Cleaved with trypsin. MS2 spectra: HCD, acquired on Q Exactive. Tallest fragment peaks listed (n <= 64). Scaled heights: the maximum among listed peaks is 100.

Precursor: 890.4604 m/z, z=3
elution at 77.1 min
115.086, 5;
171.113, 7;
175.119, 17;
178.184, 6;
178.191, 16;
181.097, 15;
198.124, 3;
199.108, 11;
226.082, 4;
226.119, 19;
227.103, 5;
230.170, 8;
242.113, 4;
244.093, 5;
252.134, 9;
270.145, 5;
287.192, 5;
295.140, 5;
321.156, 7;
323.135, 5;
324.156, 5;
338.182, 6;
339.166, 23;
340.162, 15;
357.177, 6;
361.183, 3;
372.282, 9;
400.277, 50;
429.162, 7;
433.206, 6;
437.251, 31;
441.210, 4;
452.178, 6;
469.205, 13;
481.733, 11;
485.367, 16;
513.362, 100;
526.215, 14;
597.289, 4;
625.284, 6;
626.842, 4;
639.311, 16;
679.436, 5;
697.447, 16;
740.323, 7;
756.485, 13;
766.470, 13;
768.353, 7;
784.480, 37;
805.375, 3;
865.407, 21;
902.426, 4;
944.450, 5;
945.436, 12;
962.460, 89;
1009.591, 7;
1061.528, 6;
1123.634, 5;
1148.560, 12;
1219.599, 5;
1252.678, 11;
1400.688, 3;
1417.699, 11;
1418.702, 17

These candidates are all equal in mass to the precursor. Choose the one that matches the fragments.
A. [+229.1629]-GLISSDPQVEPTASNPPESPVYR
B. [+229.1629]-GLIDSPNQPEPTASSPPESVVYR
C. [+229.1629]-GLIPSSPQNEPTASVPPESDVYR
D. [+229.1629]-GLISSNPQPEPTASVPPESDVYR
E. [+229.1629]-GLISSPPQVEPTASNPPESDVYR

Option C. The counts of b and y ions that match are 6 for A, 6 for B, 21 for C, 18 for D and 14 for E.

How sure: 99%
Peak assignments: 171.11 int(PT-28), 175.12 y1, 181.10 int(PT-18), 198.12 int(PQ-28), 199.11 int(PT), 226.08 int(NE-18), 226.12 int(PQ), 227.10 int(EP), 230.17 tag ion, 244.09 int(NE), 252.13 int(PTA-18), 270.15 int(PTA), 287.19 b1, 321.16 y2-17, 324.16 int(PPE), 338.18 y2, 340.16 int(PQN), 357.18 int(PTAS), 372.28 a2, 400.28 b2, 429.16 int(PESD), 433.21 y7^2, 437.25 y3, 469.21 int(PQNE), 481.73 y8^2, 485.37 a3, 513.36 b3, 526.22 int(PPESD), 625.28 int(PPESDV), 639.31 y5, 679.44 b5-18, 697.45 b5, 756.49 a6, 766.47 b6-18, 768.35 y6, 784.48 b6, 865.41 y7, 944.45 y8-18, 945.44 y8-17, 962.46 y8, 1009.59 b8, 1061.53 y9, 1123.63 b9, 1148.56 y10, 1219.60 y11, 1252.68 b10, 1417.70 y13, 1418.70 y13 13C